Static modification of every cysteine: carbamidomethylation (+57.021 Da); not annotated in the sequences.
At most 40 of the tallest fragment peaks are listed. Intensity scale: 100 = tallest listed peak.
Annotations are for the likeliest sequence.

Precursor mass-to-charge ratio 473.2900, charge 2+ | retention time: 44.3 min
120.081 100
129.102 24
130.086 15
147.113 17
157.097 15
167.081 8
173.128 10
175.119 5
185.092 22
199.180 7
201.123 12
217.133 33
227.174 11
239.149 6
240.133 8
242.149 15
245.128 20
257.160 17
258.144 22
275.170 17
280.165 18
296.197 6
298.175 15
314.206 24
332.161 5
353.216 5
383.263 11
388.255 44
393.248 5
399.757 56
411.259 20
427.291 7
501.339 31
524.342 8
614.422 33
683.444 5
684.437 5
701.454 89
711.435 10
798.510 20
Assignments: imm(F) 120.081 | y1-H2O 129.102 | y1-NH3 130.086 | y1 147.113 | int PS-CO 157.097 | int PS-H2O 167.081 | int SL-CO 173.128 | int PS 185.092 | int LI-CO 199.180 | int SL 201.123 | a2 217.133 | int LI 227.174 | int LQ 242.149 | b2 245.128 | y2-H2O 257.160 | y2-NH3 258.144 | y2 275.170 | int PSL-H2O 280.165 | int SLI-H2O 296.197 | int PSL 298.175 | int SLI 314.206 | b3 332.161 | y3 388.255 | y7 2+ 399.757 | int PSLI 411.259 | int SLIL 427.291 | y4 501.339 | int PSLIL 524.342 | y5 614.422 | y6-H2O 683.444 | y6 701.454 | y7 798.510
Interpretation: FPSLILQK - firm, 99%
PTMs: none
Precursor error: -4.3 ppm
Share of listed intensity explained: 93%
Cleavages seen: 7 of 7
Protein match: MKI67 FHA domain-interacting nucleolar phosphoprotein (NIFK, Q9BYG3)
Protein positions: 185-192
Species: Homo sapiens
Order not shown by the fragments: none

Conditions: This one is from Homo sapiens. Peptides were fragmented with HCD.